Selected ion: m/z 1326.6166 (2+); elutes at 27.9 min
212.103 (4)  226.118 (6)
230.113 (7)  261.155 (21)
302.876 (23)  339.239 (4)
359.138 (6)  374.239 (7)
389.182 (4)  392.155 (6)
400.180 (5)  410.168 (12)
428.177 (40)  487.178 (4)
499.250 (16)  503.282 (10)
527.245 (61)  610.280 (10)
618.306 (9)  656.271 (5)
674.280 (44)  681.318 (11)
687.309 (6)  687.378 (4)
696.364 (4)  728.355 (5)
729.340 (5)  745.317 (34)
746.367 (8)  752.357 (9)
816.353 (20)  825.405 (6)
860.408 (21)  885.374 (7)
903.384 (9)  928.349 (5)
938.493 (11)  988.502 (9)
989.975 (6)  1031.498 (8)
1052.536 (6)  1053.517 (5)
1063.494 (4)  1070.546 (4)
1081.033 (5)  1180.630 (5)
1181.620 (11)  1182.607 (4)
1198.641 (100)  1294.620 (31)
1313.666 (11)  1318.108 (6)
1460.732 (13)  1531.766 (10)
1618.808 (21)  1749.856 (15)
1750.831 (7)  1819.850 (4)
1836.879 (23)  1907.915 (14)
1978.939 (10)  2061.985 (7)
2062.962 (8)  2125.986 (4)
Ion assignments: 261.155: y2; 374.239: y3; 503.282: y4; 618.306: y5; 746.367: y6; 860.408: y7; 988.502: y8; 1198.641: y10; 1313.666: y11; 1460.732: y12; 1531.766: y13; 1618.808: y14; 1749.856: y15; 1836.879: y16; 1907.915: y17; 1978.939: y18; 989.975: y18++; 2125.986: y19; 1063.494: y19++; 428.177: b4; 527.245: b5; 674.280: b6; 745.317: b7; 816.353: b8; 903.384: b9; 728.355: y6-H2O; 729.340: y6-NH3; 1180.630: y10-H2O; 1181.620: y10-NH3; 1819.850: y16-NH3; 2061.985: y19-CH4SO; 1031.498: y19-CH4SO++; 410.168: b4-H2O; 610.280: b6-CH4SO; 656.271: b6-H2O; 681.318: b7-CH4SO; 752.357: b8-CH4SO; 885.374: b9-H2O; 400.180: a4; 499.250: a5; 1294.620: parent-CH4SO++; 1318.108: parent-NH3++; 212.103: int(TQ-H2O); 230.113: int(TQ); 339.239: int(PLK); 389.182: int(VM(+15.99)AA); 487.178: int(NQDE); 696.364: int(PLKNQD)
Match: (-17.03)-QSTQVM(+15.99)AASMSAFDPLKNQDEINK (prob. 99%)
Molecular formula: C111H178N30O41S2
Share of listed intensity explained: 86%
Bond coverage: 18 of 23
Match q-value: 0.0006
From protein: TFG protein (Tfg, Q9Z1A1)
Residues: 157-180
Protein's organism: Mus musculus
Neutral mass: 2651.219 Da
Order not shown by the fragments: Q1-Q4, P15-L16, N23-K24

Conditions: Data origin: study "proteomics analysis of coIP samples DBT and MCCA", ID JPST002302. The analysed material came from Mus musculus. Recorded for this sample: genotype: wild type; treatment: IgG control pull-down. Enzyme used for proteolysis: trypsin. Setup: Q Exactive, HCD.